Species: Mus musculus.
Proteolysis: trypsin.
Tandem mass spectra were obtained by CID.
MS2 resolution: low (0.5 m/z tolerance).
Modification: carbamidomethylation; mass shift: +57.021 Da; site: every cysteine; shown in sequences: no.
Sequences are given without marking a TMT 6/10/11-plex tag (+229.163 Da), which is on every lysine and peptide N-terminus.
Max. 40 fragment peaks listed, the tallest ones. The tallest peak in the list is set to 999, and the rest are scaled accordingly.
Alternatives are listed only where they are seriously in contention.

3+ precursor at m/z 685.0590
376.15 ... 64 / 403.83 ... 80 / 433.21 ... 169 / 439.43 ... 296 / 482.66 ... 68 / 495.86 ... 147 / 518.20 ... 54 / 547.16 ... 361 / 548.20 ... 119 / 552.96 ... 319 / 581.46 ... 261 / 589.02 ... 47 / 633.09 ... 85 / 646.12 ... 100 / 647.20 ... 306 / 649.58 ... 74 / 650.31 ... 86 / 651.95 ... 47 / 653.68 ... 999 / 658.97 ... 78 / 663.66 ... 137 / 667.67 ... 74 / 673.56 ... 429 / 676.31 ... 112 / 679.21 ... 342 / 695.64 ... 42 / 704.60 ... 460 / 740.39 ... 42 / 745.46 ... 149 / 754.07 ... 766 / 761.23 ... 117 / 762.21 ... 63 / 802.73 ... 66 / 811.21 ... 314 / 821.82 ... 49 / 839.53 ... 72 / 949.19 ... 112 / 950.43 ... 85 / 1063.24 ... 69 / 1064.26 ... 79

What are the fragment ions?
y1 at 376.15, b6^2 at 403.83, y2 at 433.21, b7^2 at 439.43, b8^2 at 495.86, y3 at 547.16, y3 isotope at 548.20, b9^2 at 552.96, b10^2 at 581.46, y9^2 at 589.02, y4 at 646.12, b11^2 at 647.20, precursor-H2O^3 at 679.21, b12^2 at 704.60, b13^2 at 754.07, y5 at 761.23, y5 isotope at 762.21, b14^2 at 811.21, b15^2 at 839.53, y7 at 949.19, y8 at 1063.24

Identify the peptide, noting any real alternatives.
VGHAVLAINGMDVNGK, probability 99%

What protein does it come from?
Trafficking protein particle complex subunit 4 (Trappc4, Q9ES56), residues 59 to 74.

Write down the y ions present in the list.
y1, y2, y3, y4, y5, y7, y8 and y9.

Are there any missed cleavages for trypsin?
Count: 0.